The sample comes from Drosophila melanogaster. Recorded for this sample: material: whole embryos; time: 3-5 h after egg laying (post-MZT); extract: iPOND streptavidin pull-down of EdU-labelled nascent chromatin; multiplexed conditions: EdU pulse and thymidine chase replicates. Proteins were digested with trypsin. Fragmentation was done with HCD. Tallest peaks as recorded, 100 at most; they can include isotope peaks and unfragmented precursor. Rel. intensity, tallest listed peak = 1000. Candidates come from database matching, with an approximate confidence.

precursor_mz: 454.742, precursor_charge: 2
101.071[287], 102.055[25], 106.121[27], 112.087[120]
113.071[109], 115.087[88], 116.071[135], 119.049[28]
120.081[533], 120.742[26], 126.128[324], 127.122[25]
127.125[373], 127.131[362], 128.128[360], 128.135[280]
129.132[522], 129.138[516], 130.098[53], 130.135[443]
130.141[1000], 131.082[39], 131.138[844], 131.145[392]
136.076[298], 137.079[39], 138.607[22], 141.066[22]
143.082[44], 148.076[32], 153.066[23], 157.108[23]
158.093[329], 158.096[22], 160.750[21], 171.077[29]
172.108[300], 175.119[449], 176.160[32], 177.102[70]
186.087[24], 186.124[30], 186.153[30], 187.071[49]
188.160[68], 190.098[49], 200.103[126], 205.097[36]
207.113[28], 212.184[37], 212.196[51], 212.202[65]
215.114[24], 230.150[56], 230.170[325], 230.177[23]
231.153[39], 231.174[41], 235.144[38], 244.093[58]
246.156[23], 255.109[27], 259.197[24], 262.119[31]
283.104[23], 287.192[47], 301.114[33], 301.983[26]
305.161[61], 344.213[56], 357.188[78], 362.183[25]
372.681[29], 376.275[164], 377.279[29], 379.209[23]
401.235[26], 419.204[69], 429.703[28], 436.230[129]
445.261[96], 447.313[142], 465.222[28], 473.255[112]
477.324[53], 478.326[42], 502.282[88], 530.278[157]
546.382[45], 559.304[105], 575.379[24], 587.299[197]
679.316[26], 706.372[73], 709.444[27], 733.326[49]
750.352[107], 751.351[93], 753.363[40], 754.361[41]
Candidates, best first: {"[+229.1629]-GGEGGFR": "99%"}
Calculated mass: 907.4715 Da; Matched intensity: 70%; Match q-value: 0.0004; Neutral mass: 907.469 Da; Order not shown by the fragments: none
Annotation:
130.141 reporter ion
131.138 reporter ion
120.081 immonium F
129.132 reporter ion
129.138 reporter ion
175.119 y1
130.135 reporter ion
131.145 reporter ion
127.125 reporter ion
127.131 reporter ion
128.128 reporter ion
158.093 y1-NH3
230.170 intact tag
126.128 reporter ion
128.135 reporter ion
587.299 b5
530.278 b4
436.230 y4
112.087 immonium R-NH3
473.255 b3
559.304 a5
445.261 a3
502.282 a4
419.204 y4-NH3
305.161 y2-NH3
244.093 GEG internal
344.213 b2
287.192 b1
231.174 intact tag isotope
301.114 GEGG internal
262.119 GGF internal
127.122 reporter ion
362.183 y3-NH3
102.055 immonium E
259.197 a1
157.108 y1-H2O
379.209 y3